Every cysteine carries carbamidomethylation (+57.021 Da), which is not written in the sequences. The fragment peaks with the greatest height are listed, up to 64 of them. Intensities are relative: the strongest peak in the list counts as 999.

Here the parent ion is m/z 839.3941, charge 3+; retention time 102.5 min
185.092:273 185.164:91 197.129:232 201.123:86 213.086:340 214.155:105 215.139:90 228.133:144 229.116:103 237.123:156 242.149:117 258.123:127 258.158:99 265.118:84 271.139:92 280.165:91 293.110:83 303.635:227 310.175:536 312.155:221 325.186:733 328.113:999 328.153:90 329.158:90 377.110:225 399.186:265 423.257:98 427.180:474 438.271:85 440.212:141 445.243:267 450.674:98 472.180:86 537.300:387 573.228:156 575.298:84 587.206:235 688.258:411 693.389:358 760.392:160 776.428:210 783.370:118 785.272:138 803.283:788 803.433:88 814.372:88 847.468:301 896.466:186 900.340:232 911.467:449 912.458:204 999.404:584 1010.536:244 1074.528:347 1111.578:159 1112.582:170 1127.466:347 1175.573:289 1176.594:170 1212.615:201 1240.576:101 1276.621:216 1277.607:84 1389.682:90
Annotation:
ion	m/z
a2	185.092
int PV	197.129
b2	213.086
int QL-CO	214.155
int LT	215.139
int VQ	228.133
int TY-CO	237.123
int QL	242.149
int TY	265.118
int GVN	271.139
y2	310.175
int PDV	312.155
int PVQ	325.186
b3	328.113
int CTD	377.110
a4	399.186
y3	423.257
b4	427.180
int PVQL	438.271
int DPVQ	440.212
y4	537.300
int PDVCT	573.228
b5	587.206
b6	688.258
y6	693.389
y7-CH4SO	776.428
b7-H2O	785.272
b7	803.283
y8-CH4SO	847.468
b8	900.340
y8	911.467
b9	999.404
y9	1074.528
y10-CH4SO	1111.578
y10-CH4SO isotope	1112.582
b10	1127.466
y10	1175.573
y11-CH4SO	1212.615
y11	1276.621
Leading candidate: DPDVCTDPVQLTTYAM[Oxidation]GVNIYK (98%)
Share of listed intensity explained: 78% | Cleavages seen: 17 of 21 | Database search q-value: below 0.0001 | Species: Homo sapiens | Order taken from the database: D1-P2, A15-M16, G17-V18, Y21-K22

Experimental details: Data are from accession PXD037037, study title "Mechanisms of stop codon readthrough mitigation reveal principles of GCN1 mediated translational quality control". Species listed for the study: Caenorhabditis elegans and Homo sapiens. Cleavage enzyme: trypsin. Instrument and fragmentation method: Q Exactive HF, HCD.